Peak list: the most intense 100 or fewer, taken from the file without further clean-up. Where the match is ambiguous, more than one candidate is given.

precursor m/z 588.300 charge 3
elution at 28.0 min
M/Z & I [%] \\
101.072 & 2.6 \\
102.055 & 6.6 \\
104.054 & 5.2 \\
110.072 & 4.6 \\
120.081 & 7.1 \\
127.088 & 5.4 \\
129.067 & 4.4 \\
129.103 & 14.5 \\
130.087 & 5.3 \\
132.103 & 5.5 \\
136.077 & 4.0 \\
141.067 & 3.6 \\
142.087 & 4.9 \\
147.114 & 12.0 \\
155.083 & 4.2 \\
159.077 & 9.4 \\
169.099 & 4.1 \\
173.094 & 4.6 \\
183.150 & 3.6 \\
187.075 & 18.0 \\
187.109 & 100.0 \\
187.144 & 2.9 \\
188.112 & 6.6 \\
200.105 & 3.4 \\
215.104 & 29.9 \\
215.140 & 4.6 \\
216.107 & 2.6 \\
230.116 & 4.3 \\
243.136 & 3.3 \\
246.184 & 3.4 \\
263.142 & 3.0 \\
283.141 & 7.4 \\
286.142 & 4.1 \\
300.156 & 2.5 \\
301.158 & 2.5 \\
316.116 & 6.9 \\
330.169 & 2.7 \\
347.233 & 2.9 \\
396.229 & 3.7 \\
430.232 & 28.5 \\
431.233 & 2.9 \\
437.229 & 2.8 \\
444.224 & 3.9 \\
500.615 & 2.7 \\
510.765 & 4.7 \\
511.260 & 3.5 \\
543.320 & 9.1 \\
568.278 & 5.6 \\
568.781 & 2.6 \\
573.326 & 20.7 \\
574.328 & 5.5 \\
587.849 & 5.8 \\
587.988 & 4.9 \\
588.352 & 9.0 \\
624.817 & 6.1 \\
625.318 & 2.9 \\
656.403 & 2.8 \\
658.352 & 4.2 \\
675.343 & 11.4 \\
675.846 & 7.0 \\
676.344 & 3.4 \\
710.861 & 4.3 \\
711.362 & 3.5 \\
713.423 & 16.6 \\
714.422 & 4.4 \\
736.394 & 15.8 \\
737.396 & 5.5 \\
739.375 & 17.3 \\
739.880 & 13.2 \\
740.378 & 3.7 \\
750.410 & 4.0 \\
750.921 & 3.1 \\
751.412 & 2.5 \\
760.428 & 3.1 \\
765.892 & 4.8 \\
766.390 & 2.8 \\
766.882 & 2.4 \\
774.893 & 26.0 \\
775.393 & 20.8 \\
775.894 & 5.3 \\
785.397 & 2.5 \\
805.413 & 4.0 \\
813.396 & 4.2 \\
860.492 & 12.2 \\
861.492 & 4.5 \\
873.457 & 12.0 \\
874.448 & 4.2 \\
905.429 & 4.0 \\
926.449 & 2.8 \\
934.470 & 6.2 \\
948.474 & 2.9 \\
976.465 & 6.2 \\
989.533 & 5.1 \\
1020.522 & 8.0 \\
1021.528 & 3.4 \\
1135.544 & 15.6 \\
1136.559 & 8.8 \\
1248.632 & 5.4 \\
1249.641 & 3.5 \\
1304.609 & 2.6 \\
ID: DVAGATIDFHYPETVK, probability 90%
Modified residues: none
Explained intensity: 64%
Protein: Acetolactate synthase (SAMN02745219_01101, A0A1M6E5D1)
Stretches of unproven order: D1-V2, P12-E13
Peak annotations: 147.114 -> y1+, 246.184 -> y2+, 347.233 -> y3+, 573.326 -> y5+, 736.394 -> y6+, 873.457 -> y7+, 437.229 -> y7++, 1020.522 -> y8+, 510.765 -> y8++, 1135.544 -> y9+, 568.278 -> y9++, 1248.632 -> y10+, 624.817 -> y10++, 675.343 -> y11++, 710.861 -> y12++, 739.375 -> y13++, 774.893 -> y14++, 215.104 -> b2+, 286.142 -> b3+, 129.103 -> y1-H2O+, 130.087 -> y1-NH3+, 765.892 -> y14-H2O++, 187.109 -> a2+, 101.072 -> int(AG-CO), 129.067 -> int(AG), 155.083 -> int(AT-H2O), 173.094 -> int(AT), 187.144 -> int(TI-CO), 200.105 -> int(AGA), 215.140 -> int(TI), 230.116 -> int(GAT), 330.169 -> int(TID), 102.055 -> immonium E, 110.072 -> immonium H, 120.081 -> immonium F, 136.077 -> immonium Y, 188.112 -> a2+ 13C, 216.107 -> b2+ 13C, 568.781 -> y9++ 13C, 574.328 -> y5+ 13C, 625.318 -> y10++ 13C, 675.846 -> y11++ 13C, 676.344 -> y11++ 13C2, 711.362 -> y12++ 13C, 737.396 -> y6+ 13C, 739.880 -> y13++ 13C, 740.378 -> y13++ 13C2, 766.390 -> y14-H2O++ 13C, 775.393 -> y14++ 13C, 775.894 -> y14++ 13C2, 1021.528 -> y8+ 13C, 1249.641 -> y10+ 13C

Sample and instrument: Organism of origin: Desulfofundulus sp. TPOSR. The peptides come from proteins digested with trypsin. Recorded with HCD fragmentation (instrument: Orbitrap Exploris 480).